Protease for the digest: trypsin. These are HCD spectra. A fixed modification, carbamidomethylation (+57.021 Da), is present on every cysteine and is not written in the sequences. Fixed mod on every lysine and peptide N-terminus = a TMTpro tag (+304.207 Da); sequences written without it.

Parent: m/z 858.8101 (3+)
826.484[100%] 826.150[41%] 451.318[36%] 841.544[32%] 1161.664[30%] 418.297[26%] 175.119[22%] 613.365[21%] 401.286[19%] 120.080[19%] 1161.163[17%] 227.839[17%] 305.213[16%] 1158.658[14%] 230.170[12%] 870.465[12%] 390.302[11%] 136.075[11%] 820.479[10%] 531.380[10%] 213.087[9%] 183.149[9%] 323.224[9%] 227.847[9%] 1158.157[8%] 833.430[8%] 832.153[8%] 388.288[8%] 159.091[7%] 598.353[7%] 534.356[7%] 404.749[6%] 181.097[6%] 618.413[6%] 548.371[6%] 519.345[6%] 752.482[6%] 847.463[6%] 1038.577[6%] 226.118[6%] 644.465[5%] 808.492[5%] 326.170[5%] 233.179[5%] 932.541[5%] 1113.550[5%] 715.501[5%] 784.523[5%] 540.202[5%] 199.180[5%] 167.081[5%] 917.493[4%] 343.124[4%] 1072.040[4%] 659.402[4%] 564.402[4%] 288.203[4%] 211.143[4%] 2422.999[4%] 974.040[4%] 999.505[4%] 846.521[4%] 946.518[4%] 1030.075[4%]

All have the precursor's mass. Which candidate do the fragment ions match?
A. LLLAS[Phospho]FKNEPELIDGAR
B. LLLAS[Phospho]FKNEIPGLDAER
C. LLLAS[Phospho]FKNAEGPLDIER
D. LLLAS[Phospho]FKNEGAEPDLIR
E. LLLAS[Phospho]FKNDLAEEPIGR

LLLAS[Phospho]FKNEGAEPDLIR, listed as D.

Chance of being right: 0.99
Peak labels: y1 at 175.119, y2 at 288.203, y3 at 401.286, y5 at 613.365, y8 at 870.465, y9 at 999.505, y10 at 1113.550, b1 at 418.297, b2 at 531.380, b3 at 644.465, b4 at 715.501, b5-H3PO4 at 784.523, b12-H3PO4^2+ at 932.541, b14-H3PO4^2+ at 1038.577, a1 at 390.302, parent-H3PO4^3+ at 826.150, internal PDL at 326.170, immonium F at 120.080, tag ion at 305.213, parent-H3PO4^3+ isotope at 826.484